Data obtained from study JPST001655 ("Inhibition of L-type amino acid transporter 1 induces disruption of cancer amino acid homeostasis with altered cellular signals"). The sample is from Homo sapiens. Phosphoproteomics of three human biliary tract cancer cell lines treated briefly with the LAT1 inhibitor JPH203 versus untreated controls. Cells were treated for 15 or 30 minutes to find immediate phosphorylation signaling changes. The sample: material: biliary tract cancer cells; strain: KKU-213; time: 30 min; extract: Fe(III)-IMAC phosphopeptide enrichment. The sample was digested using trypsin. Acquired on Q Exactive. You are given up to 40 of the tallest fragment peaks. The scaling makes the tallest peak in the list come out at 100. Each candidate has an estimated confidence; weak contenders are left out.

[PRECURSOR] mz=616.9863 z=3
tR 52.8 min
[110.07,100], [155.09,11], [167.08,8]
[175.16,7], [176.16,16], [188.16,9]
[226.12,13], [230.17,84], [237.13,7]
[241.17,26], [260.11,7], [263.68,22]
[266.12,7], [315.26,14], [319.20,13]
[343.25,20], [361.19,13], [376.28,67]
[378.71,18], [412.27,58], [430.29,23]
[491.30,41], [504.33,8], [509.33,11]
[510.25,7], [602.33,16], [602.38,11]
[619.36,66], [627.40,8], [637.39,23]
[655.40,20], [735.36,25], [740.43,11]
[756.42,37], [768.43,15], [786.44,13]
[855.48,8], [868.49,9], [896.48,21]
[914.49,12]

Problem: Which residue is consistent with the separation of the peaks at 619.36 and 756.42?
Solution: Delta = 137.06; match: histidine (H) (residue mass 137.06).

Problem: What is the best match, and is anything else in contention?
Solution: (+229.16)-LS(+79.97)PQMQVHQDK(+229.16)
Certainty: 99%

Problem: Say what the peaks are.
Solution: 110.07 (immonium H); 230.17 (cleaved tag); 376.28 (y1); 619.36 (y3); 412.27 (b2-H3PO4); 491.30 (y2); 756.42 (y4); 735.36 (b4); 637.39 (b4-H3PO4); 896.48 (b6-H3PO4); 343.25 (b1); 378.71 (y4++); 602.33 (y3-NH3); 768.43 (b5-H3PO4); 315.26 (a1); 226.12 (internal PQ); 509.33 (b3-H3PO4); 855.48 (y5); 260.11 (internal QM); 510.25 (b2); 237.13 (internal VH); 266.12 (internal HQ)

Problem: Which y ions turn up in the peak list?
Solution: y1, y2, y3, y4 and y5.

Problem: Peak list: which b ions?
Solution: b1, b2 and b4.

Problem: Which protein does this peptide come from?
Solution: Nucleosome-remodeling factor subunit BPTF (BPTF, Q12830), residues 2369 to 2379.

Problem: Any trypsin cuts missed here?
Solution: Missed cleavages: none.